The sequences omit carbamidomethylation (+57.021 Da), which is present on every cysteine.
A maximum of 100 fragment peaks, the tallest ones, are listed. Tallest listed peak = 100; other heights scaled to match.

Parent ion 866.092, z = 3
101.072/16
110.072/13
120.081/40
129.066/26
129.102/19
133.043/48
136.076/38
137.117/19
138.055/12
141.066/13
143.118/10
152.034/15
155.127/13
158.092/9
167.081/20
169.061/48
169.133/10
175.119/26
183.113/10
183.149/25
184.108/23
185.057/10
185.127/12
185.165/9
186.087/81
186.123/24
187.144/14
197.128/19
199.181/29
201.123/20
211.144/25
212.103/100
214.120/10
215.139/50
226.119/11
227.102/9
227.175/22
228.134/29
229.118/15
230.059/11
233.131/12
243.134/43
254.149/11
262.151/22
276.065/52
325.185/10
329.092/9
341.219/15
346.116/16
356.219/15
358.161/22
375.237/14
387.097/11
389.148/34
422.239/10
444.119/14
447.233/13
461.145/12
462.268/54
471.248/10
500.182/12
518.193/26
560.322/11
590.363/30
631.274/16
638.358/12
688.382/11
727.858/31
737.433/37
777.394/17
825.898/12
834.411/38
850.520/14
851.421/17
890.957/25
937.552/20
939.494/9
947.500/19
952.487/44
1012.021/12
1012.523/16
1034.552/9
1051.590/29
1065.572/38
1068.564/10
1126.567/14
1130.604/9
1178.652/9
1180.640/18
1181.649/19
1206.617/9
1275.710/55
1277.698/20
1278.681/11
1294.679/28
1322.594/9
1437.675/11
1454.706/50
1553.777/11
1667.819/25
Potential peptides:
#1 GQCDLELINVCNENSLFKSLSR, probability 99%
Mods: only the fixed ones
Calculated monoisotopic mass: 2595.2421 Da
Bonds covered: 20 of 21
Organism: Homo sapiens
Order not shown by the fragments: G1-Q2
Fragment ions: 186.087 b2, 462.268 y4, 1454.706 y12, 133.043 immonium C(cam), 169.061 b2-NH3, 120.081 immonium F, 834.411 y14^2, 737.433 y6, 389.148 int(CDL), 727.858 y12^2, 590.363 y5, 1051.590 y9, 1294.679 y11, 518.193 int(CDLE), 175.119 y1, 890.957 y15^2, 1667.819 y14, 358.161 int(DLE), 262.151 y2, 937.552 y8, 947.500 y16^2, 1181.649 y10 13C, 1180.640 y10, 777.394 y13^2, 346.116 b3, 1012.523 y17^2 13C, 101.072 immonium Q, 341.219 int(LIN), 356.219 int(LEL), 444.119 b4-NH3, 850.520 y7, 375.237 y3, 825.898 y14-NH3^2, 461.145 b4, 1012.021 y17^2, 1553.777 y13, 1437.675 y12-NH3, 471.248 int(DLEL), 1068.564 y18^2, 329.092 b3-NH3, 158.092 a2

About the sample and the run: Sample origin: Homo sapiens. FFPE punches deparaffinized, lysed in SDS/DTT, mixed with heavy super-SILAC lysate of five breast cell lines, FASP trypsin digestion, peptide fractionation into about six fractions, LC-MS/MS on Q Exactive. Sample details: material: breast tumour tissue (FFPE) spiked with super-SILAC mix. Protease: trypsin. MS2 fragmentation method: HCD.